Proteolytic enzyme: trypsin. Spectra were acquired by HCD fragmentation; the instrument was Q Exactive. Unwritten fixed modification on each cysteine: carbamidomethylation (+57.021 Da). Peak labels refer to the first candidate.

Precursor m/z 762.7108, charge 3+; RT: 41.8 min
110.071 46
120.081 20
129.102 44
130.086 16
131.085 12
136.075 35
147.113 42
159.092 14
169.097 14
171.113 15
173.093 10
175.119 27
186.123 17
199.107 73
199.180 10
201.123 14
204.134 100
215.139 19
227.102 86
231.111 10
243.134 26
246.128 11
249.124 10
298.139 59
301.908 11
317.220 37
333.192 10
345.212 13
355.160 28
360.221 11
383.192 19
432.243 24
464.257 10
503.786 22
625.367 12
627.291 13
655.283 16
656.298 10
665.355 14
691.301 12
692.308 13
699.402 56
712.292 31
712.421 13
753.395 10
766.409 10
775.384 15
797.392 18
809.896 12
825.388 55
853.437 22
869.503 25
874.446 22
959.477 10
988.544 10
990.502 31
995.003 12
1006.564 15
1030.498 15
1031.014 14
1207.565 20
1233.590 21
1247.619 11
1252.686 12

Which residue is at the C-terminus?
K, lysine.

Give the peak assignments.
immonium H at 110.071, immonium F at 120.081, y1-H2O at 129.102, y1-NH3 at 130.086, y1 at 147.113, immonium W at 159.092, internal GL at 171.113, y2-H2O at 186.123, a2 at 199.107, y2 at 204.134, internal LE-CO at 215.139, b2 at 227.102, internal TF-H2O at 231.111, internal LE at 243.134, internal TF at 249.124, b3 at 298.139, y4 at 360.221, y7 at 665.355, y8 at 766.409, y16²⁺ at 809.896, y9 at 853.437, y19²⁺ at 959.477, y10 at 990.502, y20²⁺ at 995.003, y21²⁺ at 1030.498, y12 at 1233.590

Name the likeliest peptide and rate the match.
PEAAGLESQGLGWHSTFGTGVGK
Posterior probability: 0.99

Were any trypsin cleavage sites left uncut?
Count: 0.

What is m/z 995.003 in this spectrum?
At m/z 995.003: y20²⁺, corresponding to the last 20 residues (AGLESQGLGWHSTFGTGVGK), charge 2+.

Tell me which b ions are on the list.
b2 and b3.